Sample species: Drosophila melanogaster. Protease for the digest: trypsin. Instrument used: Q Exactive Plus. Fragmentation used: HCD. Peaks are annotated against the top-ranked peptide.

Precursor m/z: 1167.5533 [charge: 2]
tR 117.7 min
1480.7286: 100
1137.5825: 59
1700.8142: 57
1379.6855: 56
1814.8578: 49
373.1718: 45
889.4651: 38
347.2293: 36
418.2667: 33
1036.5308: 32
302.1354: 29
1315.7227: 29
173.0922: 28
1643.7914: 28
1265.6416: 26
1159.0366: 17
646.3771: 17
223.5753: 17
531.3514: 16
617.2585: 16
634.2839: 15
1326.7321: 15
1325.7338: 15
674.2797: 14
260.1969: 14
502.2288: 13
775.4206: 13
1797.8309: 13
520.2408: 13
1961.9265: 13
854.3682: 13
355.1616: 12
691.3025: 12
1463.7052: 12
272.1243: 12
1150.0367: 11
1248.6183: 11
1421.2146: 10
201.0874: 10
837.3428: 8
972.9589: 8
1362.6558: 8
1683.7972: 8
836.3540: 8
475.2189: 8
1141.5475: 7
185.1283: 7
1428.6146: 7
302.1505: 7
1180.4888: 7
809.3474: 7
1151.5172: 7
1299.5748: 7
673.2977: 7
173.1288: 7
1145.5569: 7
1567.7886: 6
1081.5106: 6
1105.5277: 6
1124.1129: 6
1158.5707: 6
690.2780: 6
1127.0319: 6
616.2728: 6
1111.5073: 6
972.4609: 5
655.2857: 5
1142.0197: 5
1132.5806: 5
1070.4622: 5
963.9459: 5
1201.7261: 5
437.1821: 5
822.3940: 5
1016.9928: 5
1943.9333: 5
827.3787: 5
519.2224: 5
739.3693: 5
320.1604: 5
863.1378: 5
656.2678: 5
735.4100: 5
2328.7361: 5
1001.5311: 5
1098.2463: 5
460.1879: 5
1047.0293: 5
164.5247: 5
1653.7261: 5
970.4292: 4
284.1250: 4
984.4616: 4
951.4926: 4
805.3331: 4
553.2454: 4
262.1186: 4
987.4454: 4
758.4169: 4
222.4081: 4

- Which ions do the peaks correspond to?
  260.1969 -> y2 | 347.2293 -> y3 | 418.2667 -> y4 | 531.3514 -> y5 | 646.3771 -> y6 | 775.4206 -> y7 | 889.4651 -> y8 | 1036.5308 -> y9 | 1137.5825 -> y10 | 1265.6416 -> y11 | 1379.6855 -> y12 | 1480.7286 -> y13 | 1643.7914 -> y14 | 822.3940 -> y14^2 | 1700.8142 -> y15 | 1814.8578 -> y16 | 1961.9265 -> y17 | 1016.9928 -> y18^2 | 1081.5106 -> y19^2 | 173.0922 -> b2 | 302.1354 -> b3 | 373.1718 -> b4 | 520.2408 -> b5 | 634.2839 -> b6 | 691.3025 -> b7 | 854.3682 -> b8 | 1248.6183 -> y11-NH3 | 1362.6558 -> y12-NH3 | 1463.7052 -> y13-NH3 | 1683.7972 -> y15-NH3 | 1797.8309 -> y16-NH3 | 972.4609 -> y17-H2O^2 | 972.9589 -> y17-NH3^2 | 284.1250 -> b3-H2O | 355.1616 -> b4-H2O | 502.2288 -> b5-H2O | 616.2728 -> b6-H2O | 617.2585 -> b6-NH3 | 673.2977 -> b7-H2O | 674.2797 -> b7-NH3 | 836.3540 -> b8-H2O | 837.3428 -> b8-NH3 | 1180.4888 -> b11-NH3 | 1428.6146 -> b13-NH3 | 1159.0366 -> parent-NH3^2 | 185.1283 -> internal-LA | 201.0874 -> internal-AE | 262.1186 -> internal-FN | 272.1243 -> internal-AEA

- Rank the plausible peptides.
  TAEAFNGYTNQTFNEDLASIK
Conf.: 0.99

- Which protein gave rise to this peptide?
  Ran-binding proteins 9/10 homolog (RanBPM, Q4Z8K6), residues 637 to 657 (not unique: other genes encoding it, 2).

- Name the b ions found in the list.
  b2, b3, b4, b5, b6, b7 and b8.

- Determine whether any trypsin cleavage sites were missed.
  The peptide contains none.

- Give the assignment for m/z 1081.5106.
  Ion y19^2 is the peak at m/z 1081.5106: the last 19 residues (EAFNGYTNQTFNEDLASIK), charge 2+.